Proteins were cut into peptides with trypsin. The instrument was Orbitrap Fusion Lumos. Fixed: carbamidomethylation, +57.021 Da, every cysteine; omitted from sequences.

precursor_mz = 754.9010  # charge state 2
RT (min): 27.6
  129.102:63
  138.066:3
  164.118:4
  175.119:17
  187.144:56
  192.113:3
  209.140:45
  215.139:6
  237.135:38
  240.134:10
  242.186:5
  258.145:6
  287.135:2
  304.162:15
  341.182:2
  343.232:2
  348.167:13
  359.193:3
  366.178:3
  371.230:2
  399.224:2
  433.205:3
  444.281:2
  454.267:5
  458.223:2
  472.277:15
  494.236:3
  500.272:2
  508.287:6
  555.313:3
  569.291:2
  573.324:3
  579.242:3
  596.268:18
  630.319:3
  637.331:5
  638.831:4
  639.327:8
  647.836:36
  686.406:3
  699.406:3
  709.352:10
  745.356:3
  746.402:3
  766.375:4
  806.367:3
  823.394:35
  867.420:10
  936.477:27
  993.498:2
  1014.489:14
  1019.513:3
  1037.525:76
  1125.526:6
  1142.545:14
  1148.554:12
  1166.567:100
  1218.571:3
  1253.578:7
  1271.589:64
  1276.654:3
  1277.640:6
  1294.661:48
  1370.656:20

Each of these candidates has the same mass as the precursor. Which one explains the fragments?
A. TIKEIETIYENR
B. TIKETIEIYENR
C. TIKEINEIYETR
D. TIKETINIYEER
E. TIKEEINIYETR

TIKETINIYEER, option D.

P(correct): 0.99
Fragment ions: 1166.567 (y9), 1037.525 (y8), 187.144 (a2), 1294.661 (y10), 647.836 (y10^2+), 823.394 (y6), 936.477 (y7), 596.268 (y4), 175.119 (y1), 472.277 (b4), 304.162 (y2), 1148.554 (y9-18), 240.134 (int KE-18), 709.352 (y5), 639.327 (y10-17^2+), 1277.640 (y10-17), 215.139 (b2), 258.145 (int KE), 454.267 (b4-18), 242.186 (int IK), 638.831 (y10-18^2+), 433.205 (y3), 579.242 (y4-17), 573.324 (b5), 686.406 (b6), 555.313 (b5-18), 1019.513 (y8-18), 806.367 (y6-17), 359.193 (int KET), 1276.654 (y10-18), 343.232 (b3), 458.223 (int ETIN), 341.182 (int KET-18), 287.135 (y2-17), 371.230 (int IKE), 444.281 (a4)
Probable second peptide in the scan: HVEQFTEEGYLR, 2+, precursor 754.36. Ions: 237.135 (b2), 366.178 (b3), 494.236 (b4), 508.287 (y4), 637.331 (y5), 766.375 (y6), 867.420 (y7), 1014.489 (y8), 1142.545 (y9), 1271.589 (y10), 1370.656 (y11)